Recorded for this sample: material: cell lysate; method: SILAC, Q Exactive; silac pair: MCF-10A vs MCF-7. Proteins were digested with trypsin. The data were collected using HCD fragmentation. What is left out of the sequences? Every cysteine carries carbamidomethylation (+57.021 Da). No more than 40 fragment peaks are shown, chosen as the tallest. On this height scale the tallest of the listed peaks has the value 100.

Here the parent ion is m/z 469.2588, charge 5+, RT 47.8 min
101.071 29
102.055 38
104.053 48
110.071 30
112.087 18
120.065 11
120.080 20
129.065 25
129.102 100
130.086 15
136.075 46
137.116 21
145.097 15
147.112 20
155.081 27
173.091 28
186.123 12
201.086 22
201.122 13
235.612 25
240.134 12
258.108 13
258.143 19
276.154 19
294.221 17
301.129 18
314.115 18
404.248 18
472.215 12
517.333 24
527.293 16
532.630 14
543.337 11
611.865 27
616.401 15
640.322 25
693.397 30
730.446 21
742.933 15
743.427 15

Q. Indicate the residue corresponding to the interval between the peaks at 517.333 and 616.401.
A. The separation is 99.068, consistent with valine (V) at residue mass 99.068.

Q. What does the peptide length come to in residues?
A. Peptide length = 20 residues.

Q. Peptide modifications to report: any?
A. Negative.

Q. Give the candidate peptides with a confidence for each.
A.
#1 EAMRIGAEVYHNLKNVIKEK (0.99)

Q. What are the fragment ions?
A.
129.102,y1-H2O
104.053,imm(M)
136.075,imm(Y)
102.055,a1
110.071,imm(H)
693.397,y11++
101.071,int(GA-CO)
173.091,a2
611.865,y10++
129.065,int(GA)
235.612,b4-H2O++
640.322,b6-H2O
517.333,y4
201.086,b2
730.446,y6
147.112,y1
276.154,y2
258.143,y2-H2O
314.115,b3-H2O
301.129,int(YH)
404.248,y3
112.087,imm(R-NH3)
616.401,y5
130.086,y1-NH3
742.933,y12++
258.108,int(GAE)
543.337,y9++

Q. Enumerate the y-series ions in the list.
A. y1, y2, y3, y4, y5, y6, y9, y10, y11 and y12.

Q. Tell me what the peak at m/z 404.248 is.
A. You are looking at y3 at m/z 404.248, which corresponds to the last 3 residues (KEK), charge 1+.

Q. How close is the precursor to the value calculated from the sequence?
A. Calculation gives m/z 469.2588, hence an error of 0.0 ppm.

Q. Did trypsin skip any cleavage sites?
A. 3 missed, following R4, K14 and K18.